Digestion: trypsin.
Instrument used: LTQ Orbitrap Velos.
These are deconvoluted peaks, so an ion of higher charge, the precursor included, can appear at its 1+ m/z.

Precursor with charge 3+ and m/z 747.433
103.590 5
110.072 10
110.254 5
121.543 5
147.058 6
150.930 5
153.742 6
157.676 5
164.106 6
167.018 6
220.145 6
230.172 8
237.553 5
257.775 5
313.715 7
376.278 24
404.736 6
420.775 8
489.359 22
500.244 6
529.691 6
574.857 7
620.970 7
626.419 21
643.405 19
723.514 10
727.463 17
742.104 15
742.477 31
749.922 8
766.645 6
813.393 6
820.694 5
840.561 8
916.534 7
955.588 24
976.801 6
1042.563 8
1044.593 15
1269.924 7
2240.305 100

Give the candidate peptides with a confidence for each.
(tmt)-TQAIVC(pam)QQLDLTHLK(tmt)
Certainty: 0.99
Also possible: none found

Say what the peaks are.
2240.305 is parent; 742.477 is b5; 955.588 is y6; 376.278 is y1; 489.359 is y2; 626.419 is y3; 643.405 is b4; 727.463 is y4; 1044.593 is b7; 110.072 is immonium H; 749.922 is y10++; 840.561 is y5; 230.172 is tag ion; 420.775 is y5++; 916.534 is b6; 313.715 is y3++

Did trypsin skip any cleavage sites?
No.

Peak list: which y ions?
y1, y2, y3, y4, y5, y6 and y10.

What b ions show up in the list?
b4, b5, b6 and b7.